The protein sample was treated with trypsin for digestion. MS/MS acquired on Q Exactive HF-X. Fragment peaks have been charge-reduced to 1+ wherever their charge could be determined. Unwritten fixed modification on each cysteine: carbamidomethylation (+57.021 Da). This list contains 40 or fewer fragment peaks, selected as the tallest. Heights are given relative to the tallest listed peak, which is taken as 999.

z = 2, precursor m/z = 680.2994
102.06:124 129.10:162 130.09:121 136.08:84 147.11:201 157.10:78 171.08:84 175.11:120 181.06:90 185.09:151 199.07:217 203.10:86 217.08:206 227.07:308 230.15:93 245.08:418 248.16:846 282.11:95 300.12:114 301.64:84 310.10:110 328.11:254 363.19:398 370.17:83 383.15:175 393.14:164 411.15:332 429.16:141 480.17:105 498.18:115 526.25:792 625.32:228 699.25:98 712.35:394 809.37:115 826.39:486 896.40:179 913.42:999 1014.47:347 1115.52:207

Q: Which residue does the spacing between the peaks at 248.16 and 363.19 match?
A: The spacing of 115.03 matches aspartate (D), whose residue mass is 115.03.

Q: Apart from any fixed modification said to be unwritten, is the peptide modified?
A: No, none to report.

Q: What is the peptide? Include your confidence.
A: EDTTSNSVYDTK
Confidence: almost certain, 99%
Lower-ranked matches: none close

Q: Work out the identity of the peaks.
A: 147.11 y1 +K | 248.16 y2 +T | 363.19 y3 +D | 526.25 y4 +Y | 625.32 y5 +V | 712.35 y6 +S | 826.39 y7 +N | 913.42 y8 +S | 1014.47 y9 +T | 1115.52 y10 +T | 245.08 b2 +ED | 129.10 y1-H2O | 130.09 y1-NH3 | 230.15 y2-H2O | 809.37 y7-NH3 | 896.40 y8-NH3 | 227.07 b2-H2O | 328.11 b3-H2O | 429.16 b4-H2O | 102.06 a1 | 217.08 a2 | 175.11 int(TT-CO) | 185.09 int(TT-H2O) | 203.10 int(TT) | 136.08 imm Y

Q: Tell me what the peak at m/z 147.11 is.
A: The ion y1 gives the peak at m/z 147.11; it corresponds to the last residue (K), charge 1+.

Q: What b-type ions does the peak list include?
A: b2.

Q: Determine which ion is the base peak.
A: The ion observed at m/z 913.42 is y8. It represents the last 8 residues (SNSVYDTK), charge 1+.

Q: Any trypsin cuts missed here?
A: Missed sites: 0.